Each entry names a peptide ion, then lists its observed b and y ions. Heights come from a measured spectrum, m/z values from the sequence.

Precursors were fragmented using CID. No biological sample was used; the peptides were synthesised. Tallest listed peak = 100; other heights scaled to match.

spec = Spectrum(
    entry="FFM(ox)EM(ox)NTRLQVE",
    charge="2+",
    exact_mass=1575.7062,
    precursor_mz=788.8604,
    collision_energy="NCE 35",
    ions=[(715.326,100,"y11++"),(665.800,93,"b10++"),(1089.449,23,"b8"),(1202.533,16,"b9"),(1330.592,14,"b10"),(641.792,12,"y10++"),(644.373,9,"y5"),(601.770,7,"b9++"),(745.420,6,"y6"),(488.271,5,"y4"),(859.463,5,"y7"),(933.348,5,"b7"),(1135.541,5,"y9"),(545.228,4,"b8++"),(718.258,4,"b5"),(1006.499,4,"y8"),(247.129,3,"y2"),(375.187,3,"y3"),(442.180,3,"b3"),(568.274,3,"y9++"),(571.222,3,"b4"),(832.300,3,"b6"),(1282.577,2,"y10")]
)

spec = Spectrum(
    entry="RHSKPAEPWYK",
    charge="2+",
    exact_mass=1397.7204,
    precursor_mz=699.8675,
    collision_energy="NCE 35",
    ions=[(806.427,100,"b7"),(593.308,86,"y4"),(626.815,54,"b10++"),(677.384,38,"b6"),(890.441,34,"y7"),(509.294,26,"b4"),(1089.559,23,"b9"),(545.283,13,"b9++"),(1252.622,12,"b10"),(310.176,11,"y2"),(1242.627,9,"y10"),(621.817,7,"y10++"),(294.167,6,"b2"),(496.255,5,"y3"),(903.480,5,"b8"),(1105.568,5,"y9"),(553.287,4,"y9++"),(793.388,4,"y6"),(722.351,3,"y5"),(1018.536,3,"y8"),(381.199,2,"b3"),(397.198,2,"y6++"),(445.724,2,"y7++"),(606.347,2,"b5"),(303.677,1,"b5++"),(452.243,1,"b8++")]
)

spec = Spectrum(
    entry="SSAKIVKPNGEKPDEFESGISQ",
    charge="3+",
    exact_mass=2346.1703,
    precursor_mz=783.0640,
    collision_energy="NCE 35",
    ions=[(1057.542,100,"b20++"),(1101.058,43,"b21++"),(928.973,17,"b17++"),(1001.000,15,"b19++"),(972.489,8,"b18++"),(620.289,7,"y6"),(726.396,7,"b14++"),(987.494,7,"y18++"),(586.356,6,"b6"),(864.452,5,"b16++"),(930.952,5,"y17++"),(234.108,4,"y2"),(714.451,3,"b7"),(767.357,3,"y7"),(1108.479,3,"y10"),(487.287,2,"b5"),(491.246,2,"y5"),(790.918,2,"b15++"),(817.371,2,"y15++"),(881.418,2,"y16++"),(1051.542,2,"y19++"),(556.309,1,"b11++"),(618.791,1,"y11++"),(768.844,1,"y14++"),(896.400,1,"y8"),(1111.611,1,"b11")]
)

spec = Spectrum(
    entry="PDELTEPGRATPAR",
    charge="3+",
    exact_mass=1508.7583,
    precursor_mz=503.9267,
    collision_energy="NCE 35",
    ions=[(706.860,100,"y13++"),(649.347,76,"y12++"),(528.283,65,"y10++"),(413.238,56,"y8++"),(584.825,36,"y11++"),(342.130,21,"b3"),(213.087,19,"b2"),(477.759,19,"y9++"),(455.214,18,"b4"),(498.243,9,"b9++"),(685.304,6,"b6"),(343.209,5,"y3"),(556.261,3,"b5"),(668.331,3,"b13++"),(175.119,2,"y1"),(444.257,2,"y4"),(515.294,2,"y5"),(364.712,1,"y7++"),(584.286,1,"b11++")]
)

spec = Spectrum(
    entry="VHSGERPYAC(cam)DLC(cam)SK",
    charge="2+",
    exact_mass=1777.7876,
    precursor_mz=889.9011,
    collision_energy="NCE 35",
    ions=[(1272.543,100,"b11"),(771.837,63,"y13++"),(507.260,50,"y4"),(773.332,46,"b13++"),(1113.470,39,"y9"),(816.848,36,"b14++"),(1542.667,33,"y13"),(840.367,31,"y14++"),(1385.627,29,"b12"),(853.354,28,"y7"),(666.332,26,"b6"),(693.317,25,"b12++"),(636.775,22,"b11++"),(782.317,20,"y6"),(1269.571,17,"y10"),(997.485,16,"b9"),(926.448,15,"b8"),(394.175,13,"y3"),(622.286,12,"y5"),(1455.635,10,"y12"),(510.231,9,"b5"),(1545.657,9,"b13"),(635.289,8,"y10++"),(508.712,7,"y8++"),(1157.516,7,"b10"),(728.321,5,"y12++"),(499.246,4,"b9++"),(579.261,4,"b10++"),(699.811,4,"y11++"),(763.385,4,"b7"),(324.167,2,"b3"),(381.188,2,"b4"),(382.196,2,"b7++"),(427.181,2,"y7++"),(557.239,2,"y9++"),(1632.689,2,"b14")]
)

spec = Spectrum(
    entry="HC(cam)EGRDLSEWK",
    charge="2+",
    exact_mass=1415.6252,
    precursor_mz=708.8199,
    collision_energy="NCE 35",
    ions=[(1084.448,100,"b9"),(635.767,83,"b10++"),(755.289,45,"b6"),(333.192,44,"y2"),(542.727,44,"b9++"),(662.351,34,"y5"),(640.262,33,"b5"),(1119.543,24,"y9"),(298.097,22,"b2"),(990.500,18,"y8"),(1270.527,14,"b10"),(868.373,13,"b7"),(1279.574,13,"y10"),(549.267,9,"y4"),(777.378,6,"y6"),(427.139,5,"b3"),(955.405,5,"b8"),(478.206,4,"b8++"),(462.235,2,"y3"),(495.754,2,"y8++"),(933.479,1,"y7")]
)

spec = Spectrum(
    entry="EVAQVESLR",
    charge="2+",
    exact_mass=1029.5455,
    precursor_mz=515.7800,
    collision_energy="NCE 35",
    ions=[(603.346,100,"y5"),(504.278,86,"y4"),(375.235,44,"y3"),(802.442,31,"y7"),(401.725,27,"y7++"),(366.206,13,"y6++"),(731.405,13,"y6"),(229.118,8,"b2"),(288.203,8,"y2"),(175.119,6,"y1"),(428.214,6,"b4"),(527.282,6,"b5"),(656.325,4,"b6"),(300.155,3,"b3"),(856.441,2,"b8")]
)

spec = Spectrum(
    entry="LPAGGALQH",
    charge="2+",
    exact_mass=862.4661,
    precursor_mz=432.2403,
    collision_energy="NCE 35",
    ions=[(375.698,100,"y8++"),(653.337,24,"y7"),(156.077,13,"y1"),(582.299,11,"y6"),(708.404,11,"b8"),(211.144,8,"b2"),(282.181,4,"b3"),(397.219,4,"y3"),(525.278,4,"y5"),(750.389,4,"y8"),(396.224,3,"b5"),(339.203,2,"b4"),(467.261,2,"b6"),(468.257,2,"y4"),(580.345,2,"b7"),(327.172,1,"y7++")]
)

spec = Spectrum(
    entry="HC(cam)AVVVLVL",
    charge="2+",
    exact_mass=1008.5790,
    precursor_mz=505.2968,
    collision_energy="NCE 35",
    ions=[(439.749,100,"b8++"),(390.215,20,"b7++"),(779.423,13,"b7"),(666.339,6,"b6"),(231.170,3,"y2"),(344.254,3,"y3"),(878.492,2,"b8"),(369.134,1,"b3"),(567.271,1,"b5")]
)

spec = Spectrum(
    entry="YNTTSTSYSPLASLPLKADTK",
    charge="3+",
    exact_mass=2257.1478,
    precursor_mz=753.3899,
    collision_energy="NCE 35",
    ions=[(991.028,100,"y19++"),(889.980,61,"y17++"),(940.504,59,"y18++"),(846.464,43,"y16++"),(278.114,14,"b2"),(795.940,14,"y15++"),(1006.005,12,"b19++"),(670.893,11,"y13++"),(772.456,9,"y7"),(248.160,8,"y2"),(627.377,8,"y12++"),(1048.050,7,"y20++"),(379.161,5,"b3"),(972.572,4,"y9"),(480.209,2,"b4"),(567.241,2,"b5"),(668.289,1,"b6"),(1043.609,1,"y10")]
)

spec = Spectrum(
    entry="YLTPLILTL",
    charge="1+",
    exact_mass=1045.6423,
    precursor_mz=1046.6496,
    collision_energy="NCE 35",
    ions=[(701.423,100,"b6"),(915.555,67,"b8"),(588.339,53,"b5"),(814.507,40,"b7"),(669.455,31,"y6"),(475.255,21,"b4"),(770.502,15,"y7"),(572.402,10,"y5"),(459.318,7,"y4"),(378.202,3,"b3")]
)

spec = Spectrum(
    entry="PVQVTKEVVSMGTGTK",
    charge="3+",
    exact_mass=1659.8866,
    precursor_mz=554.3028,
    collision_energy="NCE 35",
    ions=[(732.890,100,"y14++"),(681.324,64,"y7"),(780.392,27,"y8"),(463.251,26,"y5"),(490.792,24,"b9++"),(668.861,23,"y13++"),(782.441,23,"b7"),(441.258,22,"b8++"),(525.303,21,"b5"),(619.326,15,"y12++"),(594.292,14,"y6"),(881.509,14,"b8"),(325.187,12,"b3"),(534.308,11,"b10++"),(424.255,9,"b4"),(197.128,8,"b2"),(390.700,7,"y8++"),(653.398,7,"b6"),(391.724,6,"b7++"),(599.829,6,"b11++"),(879.460,6,"y9"),(341.165,5,"y7++"),(980.578,5,"b9"),(406.230,3,"y4"),(1008.503,3,"y10"),(440.234,2,"y9++"),(568.803,2,"y11++"),(628.339,2,"b12++"),(678.863,2,"b13++"),(757.898,2,"b15++"),(327.203,1,"b6++")]
)

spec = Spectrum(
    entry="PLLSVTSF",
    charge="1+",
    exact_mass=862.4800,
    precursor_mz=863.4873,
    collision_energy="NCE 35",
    ions=[(698.408,100,"b7"),(611.376,86,"b6"),(411.260,53,"b4"),(510.329,53,"b5"),(324.228,41,"b3"),(540.266,22,"y5"),(653.350,20,"y6"),(354.166,14,"y3"),(453.234,12,"y4"),(766.435,5,"y7")]
)

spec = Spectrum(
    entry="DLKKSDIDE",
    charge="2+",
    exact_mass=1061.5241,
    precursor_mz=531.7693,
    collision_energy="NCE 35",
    ions=[(474.256,100,"y8++"),(458.243,69,"b8++"),(800.451,62,"b7"),(400.729,44,"b7++"),(687.367,29,"b6"),(417.714,25,"y7++"),(706.325,24,"y6"),(834.420,22,"y7"),(263.087,17,"y2"),(572.340,12,"b5"),(915.478,10,"b8"),(229.118,7,"b2"),(491.198,7,"y4"),(344.187,6,"b6++"),(357.213,4,"b3"),(376.171,4,"y3"),(485.308,4,"b4"),(243.158,3,"b4++"),(578.230,2,"y5")]
)